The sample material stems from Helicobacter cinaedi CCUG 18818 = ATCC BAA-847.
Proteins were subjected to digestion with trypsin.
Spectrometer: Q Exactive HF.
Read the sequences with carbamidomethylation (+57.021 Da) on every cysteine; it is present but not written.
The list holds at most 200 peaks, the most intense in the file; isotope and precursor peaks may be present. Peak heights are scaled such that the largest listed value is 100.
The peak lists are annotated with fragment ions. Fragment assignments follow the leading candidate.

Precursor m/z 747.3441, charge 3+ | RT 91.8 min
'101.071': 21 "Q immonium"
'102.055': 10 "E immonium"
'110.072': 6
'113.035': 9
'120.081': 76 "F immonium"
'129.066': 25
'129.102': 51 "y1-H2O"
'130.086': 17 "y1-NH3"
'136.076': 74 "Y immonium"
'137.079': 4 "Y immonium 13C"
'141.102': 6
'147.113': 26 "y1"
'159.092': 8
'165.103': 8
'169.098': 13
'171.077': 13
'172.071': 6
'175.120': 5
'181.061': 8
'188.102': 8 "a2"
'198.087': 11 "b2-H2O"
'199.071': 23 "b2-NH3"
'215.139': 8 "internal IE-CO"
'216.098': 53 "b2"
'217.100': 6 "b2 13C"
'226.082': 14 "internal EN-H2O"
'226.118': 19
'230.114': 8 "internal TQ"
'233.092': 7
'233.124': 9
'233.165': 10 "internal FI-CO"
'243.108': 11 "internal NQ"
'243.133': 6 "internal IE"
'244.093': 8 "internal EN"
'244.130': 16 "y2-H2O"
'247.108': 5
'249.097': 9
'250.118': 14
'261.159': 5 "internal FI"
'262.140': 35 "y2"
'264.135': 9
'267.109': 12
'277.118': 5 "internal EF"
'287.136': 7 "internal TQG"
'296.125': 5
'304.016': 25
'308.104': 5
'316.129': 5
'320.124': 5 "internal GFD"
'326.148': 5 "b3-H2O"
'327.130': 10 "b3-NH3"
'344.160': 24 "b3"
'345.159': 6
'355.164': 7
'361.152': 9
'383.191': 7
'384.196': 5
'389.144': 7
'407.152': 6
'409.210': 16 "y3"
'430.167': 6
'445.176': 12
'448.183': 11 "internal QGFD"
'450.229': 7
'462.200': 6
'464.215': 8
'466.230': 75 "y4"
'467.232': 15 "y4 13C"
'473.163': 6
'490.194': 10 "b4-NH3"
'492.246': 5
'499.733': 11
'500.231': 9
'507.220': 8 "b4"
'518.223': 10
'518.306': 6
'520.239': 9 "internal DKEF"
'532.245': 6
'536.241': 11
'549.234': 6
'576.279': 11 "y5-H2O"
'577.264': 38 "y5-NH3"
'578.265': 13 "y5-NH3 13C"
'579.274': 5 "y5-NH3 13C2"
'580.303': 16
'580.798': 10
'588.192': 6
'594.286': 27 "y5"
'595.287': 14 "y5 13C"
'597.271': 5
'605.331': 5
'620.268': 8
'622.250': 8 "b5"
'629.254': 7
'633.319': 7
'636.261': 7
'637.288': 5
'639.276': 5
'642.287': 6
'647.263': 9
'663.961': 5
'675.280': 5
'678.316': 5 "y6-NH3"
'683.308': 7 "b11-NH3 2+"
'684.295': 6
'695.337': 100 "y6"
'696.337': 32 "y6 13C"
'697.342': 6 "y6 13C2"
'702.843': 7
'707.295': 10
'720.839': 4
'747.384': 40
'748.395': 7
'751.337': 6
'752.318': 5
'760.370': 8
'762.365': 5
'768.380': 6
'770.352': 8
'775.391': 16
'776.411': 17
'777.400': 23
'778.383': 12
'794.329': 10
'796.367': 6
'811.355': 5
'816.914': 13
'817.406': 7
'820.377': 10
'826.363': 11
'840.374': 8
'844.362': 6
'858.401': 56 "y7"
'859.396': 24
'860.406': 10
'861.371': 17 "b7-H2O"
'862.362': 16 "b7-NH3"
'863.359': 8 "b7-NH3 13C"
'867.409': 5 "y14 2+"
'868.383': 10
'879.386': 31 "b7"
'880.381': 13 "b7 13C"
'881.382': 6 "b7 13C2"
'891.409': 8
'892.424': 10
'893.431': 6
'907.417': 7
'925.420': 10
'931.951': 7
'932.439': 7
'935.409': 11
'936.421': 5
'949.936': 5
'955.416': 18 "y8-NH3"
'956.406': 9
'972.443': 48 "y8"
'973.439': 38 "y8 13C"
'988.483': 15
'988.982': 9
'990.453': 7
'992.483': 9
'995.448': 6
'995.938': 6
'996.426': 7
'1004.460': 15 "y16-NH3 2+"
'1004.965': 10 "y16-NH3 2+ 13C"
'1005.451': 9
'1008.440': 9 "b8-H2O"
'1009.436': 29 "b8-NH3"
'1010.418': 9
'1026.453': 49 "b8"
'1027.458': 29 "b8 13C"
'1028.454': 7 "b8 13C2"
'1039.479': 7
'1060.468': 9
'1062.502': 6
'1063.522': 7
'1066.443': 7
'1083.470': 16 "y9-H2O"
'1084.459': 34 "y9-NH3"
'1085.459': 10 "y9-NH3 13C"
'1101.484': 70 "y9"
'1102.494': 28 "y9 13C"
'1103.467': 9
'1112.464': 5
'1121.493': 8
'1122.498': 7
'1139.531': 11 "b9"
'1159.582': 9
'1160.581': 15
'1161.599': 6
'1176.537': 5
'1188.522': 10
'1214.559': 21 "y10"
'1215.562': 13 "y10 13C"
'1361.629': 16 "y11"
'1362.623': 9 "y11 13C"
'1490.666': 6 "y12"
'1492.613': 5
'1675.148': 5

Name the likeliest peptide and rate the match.
TNQYDKEFIENYTQGFDK - 99%

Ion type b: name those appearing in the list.
b2, b3, b4, b5, b7, b8 and b9.